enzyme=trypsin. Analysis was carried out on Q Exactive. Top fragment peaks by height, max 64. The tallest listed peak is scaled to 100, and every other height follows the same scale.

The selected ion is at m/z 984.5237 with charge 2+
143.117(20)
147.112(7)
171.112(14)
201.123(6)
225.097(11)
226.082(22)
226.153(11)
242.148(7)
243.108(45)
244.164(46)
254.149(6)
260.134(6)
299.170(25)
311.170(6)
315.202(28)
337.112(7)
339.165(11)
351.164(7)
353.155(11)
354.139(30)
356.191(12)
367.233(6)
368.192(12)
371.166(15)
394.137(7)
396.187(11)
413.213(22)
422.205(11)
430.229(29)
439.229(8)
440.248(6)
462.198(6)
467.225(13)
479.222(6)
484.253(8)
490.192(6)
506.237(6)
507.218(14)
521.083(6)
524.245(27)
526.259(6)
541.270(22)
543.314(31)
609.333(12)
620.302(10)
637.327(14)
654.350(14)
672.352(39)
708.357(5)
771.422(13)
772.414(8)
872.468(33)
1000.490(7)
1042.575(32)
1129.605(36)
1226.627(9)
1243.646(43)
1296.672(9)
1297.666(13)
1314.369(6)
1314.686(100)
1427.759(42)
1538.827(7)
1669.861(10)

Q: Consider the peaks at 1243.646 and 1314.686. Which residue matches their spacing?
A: The gap equals 71.040 and corresponds to alanine (A), which has a residue mass of 71.037.

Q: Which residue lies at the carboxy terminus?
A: The residue is lysine (K).

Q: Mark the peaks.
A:
147.112 y1 +K
244.164 y2 +P
315.202 y3 +A
430.229 y4 +D
543.314 y5 +L
672.352 y6 +E
771.422 y7 +V
872.468 y8 +T
1042.575 y10 +GL
1129.605 y11 +S
1243.646 y12 +N
1314.686 y13 +A
1427.759 y14 +I
1669.861 y16 +NQ
171.112 b2 +GL
299.170 b3 +Q
413.213 b4 +N
541.270 b5 +Q
654.350 b6 +I
1296.672 b13
1538.827 b15 +EL
226.153 y2-H2O
1226.627 y12-NH3
1297.666 y13-NH3
396.187 b4-NH3
524.245 b5-NH3
637.327 b6-NH3
708.357 b7-NH3
143.117 a2
201.123 int TV
242.148 int LQ
243.108 int QN
356.191 int LQN
371.166 int QNQ
484.253 int LQNQ

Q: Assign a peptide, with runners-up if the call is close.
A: GLQNQIANSGLTVELDAPK [0.99]

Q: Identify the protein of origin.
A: IF rod domain-containing protein (A0A8C0TP15), residues 253 to 271; number of other genes with the same peptide: 1.

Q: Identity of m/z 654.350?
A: What appears at m/z 654.350 is b6, namely the first 6 residues (GLQNQI), charge 1+.

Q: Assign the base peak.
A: That peak, m/z 1314.686, is y13: the last 13 residues (ANSGLTVELDAPK), charge 1+.